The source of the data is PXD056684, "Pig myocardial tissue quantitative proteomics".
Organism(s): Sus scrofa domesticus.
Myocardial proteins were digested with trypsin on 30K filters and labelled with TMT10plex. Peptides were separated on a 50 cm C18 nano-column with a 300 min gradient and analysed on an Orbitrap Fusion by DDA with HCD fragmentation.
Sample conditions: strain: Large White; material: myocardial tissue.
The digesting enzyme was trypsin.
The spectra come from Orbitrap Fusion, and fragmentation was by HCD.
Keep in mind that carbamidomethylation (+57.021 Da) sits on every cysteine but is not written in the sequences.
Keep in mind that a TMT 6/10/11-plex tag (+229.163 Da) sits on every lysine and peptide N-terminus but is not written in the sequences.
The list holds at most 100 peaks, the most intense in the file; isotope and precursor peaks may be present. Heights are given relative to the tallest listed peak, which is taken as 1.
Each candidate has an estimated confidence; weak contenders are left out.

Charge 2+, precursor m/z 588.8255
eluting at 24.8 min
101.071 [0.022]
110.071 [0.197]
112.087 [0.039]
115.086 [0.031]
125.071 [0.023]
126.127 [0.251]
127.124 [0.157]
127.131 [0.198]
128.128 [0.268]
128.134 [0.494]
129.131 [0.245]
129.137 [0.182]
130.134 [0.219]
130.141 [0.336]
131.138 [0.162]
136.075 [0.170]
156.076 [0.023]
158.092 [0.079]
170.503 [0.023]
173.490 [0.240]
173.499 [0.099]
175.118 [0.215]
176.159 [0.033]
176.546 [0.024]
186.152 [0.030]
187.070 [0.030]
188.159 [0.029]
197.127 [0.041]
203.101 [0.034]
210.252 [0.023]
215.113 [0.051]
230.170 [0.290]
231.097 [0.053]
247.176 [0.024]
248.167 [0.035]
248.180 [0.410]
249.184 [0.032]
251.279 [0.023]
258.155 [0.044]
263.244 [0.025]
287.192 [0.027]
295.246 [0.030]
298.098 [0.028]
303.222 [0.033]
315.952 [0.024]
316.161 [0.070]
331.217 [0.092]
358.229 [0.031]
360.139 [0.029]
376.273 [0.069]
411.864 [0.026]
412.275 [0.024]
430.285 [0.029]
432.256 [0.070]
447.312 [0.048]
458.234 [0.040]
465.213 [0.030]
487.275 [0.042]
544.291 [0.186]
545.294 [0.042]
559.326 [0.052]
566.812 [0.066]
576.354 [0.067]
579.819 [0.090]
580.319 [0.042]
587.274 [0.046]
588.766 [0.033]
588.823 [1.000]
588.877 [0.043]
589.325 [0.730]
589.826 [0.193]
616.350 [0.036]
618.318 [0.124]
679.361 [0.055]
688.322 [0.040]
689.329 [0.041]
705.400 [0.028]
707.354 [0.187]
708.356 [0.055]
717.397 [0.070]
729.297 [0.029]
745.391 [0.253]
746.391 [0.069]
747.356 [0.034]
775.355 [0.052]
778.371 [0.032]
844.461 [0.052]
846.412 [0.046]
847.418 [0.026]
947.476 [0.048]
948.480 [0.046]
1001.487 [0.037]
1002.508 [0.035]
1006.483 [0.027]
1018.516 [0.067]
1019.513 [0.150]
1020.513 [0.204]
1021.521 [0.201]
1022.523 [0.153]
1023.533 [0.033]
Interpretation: TVEGEVTGR
Est. probability: 99%
PTMs: only the fixed ones
Formula: C46[13C]4H86N13[15N]O18
Theoretical neutral mass: 1175.6349 Da
Precursor mass error: +1.3 ppm
Bonds covered: 7 of 8
Neutral mass: 1175.636 Da
Order not fixed by the main ion series: T7-G8
Fragment matches: 112.087 (R-NH3 immonium), 126.127 (reporter), 127.124 (reporter), 127.131 (reporter), 128.128 (reporter), 128.134 (reporter), 129.131 (reporter), 129.137 (reporter), 130.134 (reporter), 130.141 (reporter), 131.138 (reporter), 158.092 (y1-NH3), 175.118 (y1), 215.113 (y2-NH3), 230.170 (intact tag), 303.222 (a1), 316.161 (y3-NH3), 331.217 (b1), 412.275 (b2-H2O), 430.285 (b2), 432.256 (y4), 559.326 (b3), 579.819 (precursor-H2O++), 580.319 (precursor-H2O++ isotope), 588.823 (precursor++), 589.325 (precursor++ isotope), 589.826 (precursor++ 2nd isotope), 616.350 (b4), 618.318 (y6), 717.397 (a5), 745.391 (b5), 746.391 (b5 isotope), 747.356 (y7), 844.461 (b6)